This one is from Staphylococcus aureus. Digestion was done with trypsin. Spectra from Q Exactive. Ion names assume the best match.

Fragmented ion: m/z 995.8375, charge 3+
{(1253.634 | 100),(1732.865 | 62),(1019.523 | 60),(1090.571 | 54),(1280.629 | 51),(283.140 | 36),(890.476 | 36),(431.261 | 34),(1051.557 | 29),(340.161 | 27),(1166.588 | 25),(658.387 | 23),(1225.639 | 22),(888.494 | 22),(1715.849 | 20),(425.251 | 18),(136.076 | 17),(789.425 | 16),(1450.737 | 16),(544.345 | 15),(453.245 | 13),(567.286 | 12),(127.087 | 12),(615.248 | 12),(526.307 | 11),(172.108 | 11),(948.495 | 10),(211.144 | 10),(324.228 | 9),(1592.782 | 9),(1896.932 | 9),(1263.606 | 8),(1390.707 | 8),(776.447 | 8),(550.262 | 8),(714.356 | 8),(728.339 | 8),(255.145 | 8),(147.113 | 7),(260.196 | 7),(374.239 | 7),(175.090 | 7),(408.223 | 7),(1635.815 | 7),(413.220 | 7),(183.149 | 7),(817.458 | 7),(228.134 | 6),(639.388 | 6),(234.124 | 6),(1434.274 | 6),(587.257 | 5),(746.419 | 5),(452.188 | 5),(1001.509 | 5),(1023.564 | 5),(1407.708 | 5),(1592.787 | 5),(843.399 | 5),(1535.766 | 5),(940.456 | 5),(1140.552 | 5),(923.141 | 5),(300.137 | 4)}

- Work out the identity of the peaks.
  147.11 (y1); 260.20 (y2); 374.24 (y3); 431.26 (y4); 544.35 (y5); 658.39 (y6); 789.43 (y7); 890.48 (y8); 1166.59 (y10); 1280.63 (y11); 1450.74 (y13); 1635.82 (y15); 1732.87 (y16); 300.14 (b3); 413.22 (b4); 526.31 (b5); 639.39 (b6); 776.45 (b7); 948.50 (b9); 1090.57 (b11); 1253.63 (b12); 1407.71 (b14); 1535.77 (b15); 1592.79 (b16); 1263.61 (y11-NH3); 1715.85 (y16-NH3); 175.09 (a2); 1225.64 (a12); 183.15 (int. PI-CO); 211.14 (int. PI); 228.13 (int. IN); 283.14 (int. PGQ); 324.23 (int. PII); 340.16 (int. PGQG); 453.25 (int. PGQGI); 567.29 (int. PGQGIN); 136.08 (Y immonium)

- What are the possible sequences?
  AMPIIIHGDAAYPGQGINFETMNLGNLK
Match confidence: very strong, 99%